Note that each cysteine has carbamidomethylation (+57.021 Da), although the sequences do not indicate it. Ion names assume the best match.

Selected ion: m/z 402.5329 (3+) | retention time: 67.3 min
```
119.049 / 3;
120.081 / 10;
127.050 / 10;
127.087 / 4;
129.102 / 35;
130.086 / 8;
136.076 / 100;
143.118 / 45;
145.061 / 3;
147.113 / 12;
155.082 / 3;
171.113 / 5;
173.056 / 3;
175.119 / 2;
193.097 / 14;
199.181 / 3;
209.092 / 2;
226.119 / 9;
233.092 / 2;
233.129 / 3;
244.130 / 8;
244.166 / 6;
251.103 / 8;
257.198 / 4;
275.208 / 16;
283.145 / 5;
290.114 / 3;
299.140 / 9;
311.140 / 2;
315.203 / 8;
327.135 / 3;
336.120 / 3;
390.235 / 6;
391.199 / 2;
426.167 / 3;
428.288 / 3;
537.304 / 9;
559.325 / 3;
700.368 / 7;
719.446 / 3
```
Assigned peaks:
y1: 147.113
y2: 275.208
y3: 390.235
y4: 537.304
y5: 700.368
b2: 171.113
y1-H2O: 129.102
y1-NH3: 130.086
y2-H2O: 257.198
a2: 143.118
int GD-CO: 145.061
int GD: 173.056
int DK: 244.130
int YF-CO: 283.145
int YY-CO: 299.140
int YF: 311.140
int YY: 327.135
int GDY: 336.120
int FDK: 391.199
int YFD: 426.167
immonium F: 120.081
immonium Y: 136.076
Top candidate: GLGDYYFDKK
Confidence: 99%
Theoretical neutral mass: 1204.5764 Da | Mass error: +0.4 ppm | Matched intensity: 77% | Organism: Fusobacterium nucleatum | Residues the ladder does not order: G1-L2, G3-Y5

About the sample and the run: Source organism: Fusobacterium nucleatum subsp. nucleatum ATCC 23726. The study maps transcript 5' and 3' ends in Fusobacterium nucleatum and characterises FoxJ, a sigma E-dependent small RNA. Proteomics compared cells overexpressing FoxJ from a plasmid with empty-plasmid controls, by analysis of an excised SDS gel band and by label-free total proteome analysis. The sample: strain: ATCC 23726; material: cells; genome: NZ_CP028109.1. Proteolysis was carried out with trypsin. Recorded with HCD fragmentation (instrument: Orbitrap Fusion).